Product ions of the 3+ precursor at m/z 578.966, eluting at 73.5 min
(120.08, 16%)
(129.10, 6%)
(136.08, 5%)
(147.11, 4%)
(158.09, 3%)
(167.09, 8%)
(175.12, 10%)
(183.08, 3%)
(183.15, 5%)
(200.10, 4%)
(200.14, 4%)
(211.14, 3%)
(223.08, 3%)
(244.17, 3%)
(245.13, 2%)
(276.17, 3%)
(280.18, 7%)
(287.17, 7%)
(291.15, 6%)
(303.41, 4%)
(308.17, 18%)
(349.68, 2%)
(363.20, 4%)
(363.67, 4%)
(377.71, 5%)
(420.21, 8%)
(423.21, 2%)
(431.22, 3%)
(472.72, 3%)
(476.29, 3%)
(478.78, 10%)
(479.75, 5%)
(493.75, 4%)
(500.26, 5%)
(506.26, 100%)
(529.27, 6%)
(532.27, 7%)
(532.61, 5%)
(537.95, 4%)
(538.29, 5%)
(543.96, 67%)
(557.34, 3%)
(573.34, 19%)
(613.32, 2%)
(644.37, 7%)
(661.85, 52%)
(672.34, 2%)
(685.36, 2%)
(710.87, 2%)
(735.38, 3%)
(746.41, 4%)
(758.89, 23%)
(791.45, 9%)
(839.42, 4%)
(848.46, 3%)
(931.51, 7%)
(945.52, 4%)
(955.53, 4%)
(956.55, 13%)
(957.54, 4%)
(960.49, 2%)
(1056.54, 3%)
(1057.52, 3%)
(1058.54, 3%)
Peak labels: 120.08 = immonium F, 276.17 = y2, 287.17 = b3, 363.20 = y3, 431.22 = b5, 472.72 = b10^2+, 529.27 = y10-17^2+, 532.27 = b6, 573.34 = y5, 644.37 = y6, 672.34 = y13-18^2+, 791.45 = y7, 839.42 = y16^2+, 960.49 = y9-17, 1056.54 = y10-18, 1057.52 = y10-17
ID: GKTSGTEPADFALPSSR[Methyl] (confidence 0.35) or something else (confidence 0.65)

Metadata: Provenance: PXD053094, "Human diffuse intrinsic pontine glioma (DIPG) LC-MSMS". The sample was obtained from Homo sapiens. Proteins were cut into peptides with trypsin. Precursors were fragmented using HCD; instrument: Q Exactive HF.